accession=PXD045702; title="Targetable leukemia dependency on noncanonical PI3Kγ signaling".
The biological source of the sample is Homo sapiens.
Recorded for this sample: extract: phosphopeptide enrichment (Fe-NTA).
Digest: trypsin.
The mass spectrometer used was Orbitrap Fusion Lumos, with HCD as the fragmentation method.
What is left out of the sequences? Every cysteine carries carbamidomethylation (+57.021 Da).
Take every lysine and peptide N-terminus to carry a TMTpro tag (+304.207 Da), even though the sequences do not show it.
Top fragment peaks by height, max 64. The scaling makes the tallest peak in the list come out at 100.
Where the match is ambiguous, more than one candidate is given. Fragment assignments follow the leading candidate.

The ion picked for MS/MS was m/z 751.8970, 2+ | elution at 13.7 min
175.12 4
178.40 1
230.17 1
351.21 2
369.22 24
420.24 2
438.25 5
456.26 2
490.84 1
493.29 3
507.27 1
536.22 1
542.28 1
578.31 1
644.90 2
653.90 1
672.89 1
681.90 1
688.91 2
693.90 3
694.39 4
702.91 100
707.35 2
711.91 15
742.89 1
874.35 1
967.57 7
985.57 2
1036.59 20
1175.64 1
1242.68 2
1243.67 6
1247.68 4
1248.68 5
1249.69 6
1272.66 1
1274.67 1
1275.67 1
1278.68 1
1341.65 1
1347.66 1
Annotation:
ion	m/z
y1	175.12
y3-18	351.21
y3	369.22
b1	420.24
y4-98	438.25
y6-98^2+	493.29
y4	536.22
y6^2+	542.28
parent-98^2+	702.91
parent-18^2+	742.89
b3	967.57
y6-98	985.57
b4-98	1036.59
Putative IDs:
* DKDS[Phospho]PPR (prob. 98%)
Modifications: phosphorylation on S4
Chemical formula: C49[13C]14H106N13[15N]4O22P
Monoisotopic mass: 1501.7787 Da
Mass error: +0.5 ppm
Share of listed intensity explained: 71%
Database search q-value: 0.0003
Source protein: Ankyrin repeat domain-containing protein 11 (ANKRD11, Q6UB99)
Position in protein: 1506-1512
Species: Homo sapiens
Precursor neutral mass: 1501.779 Da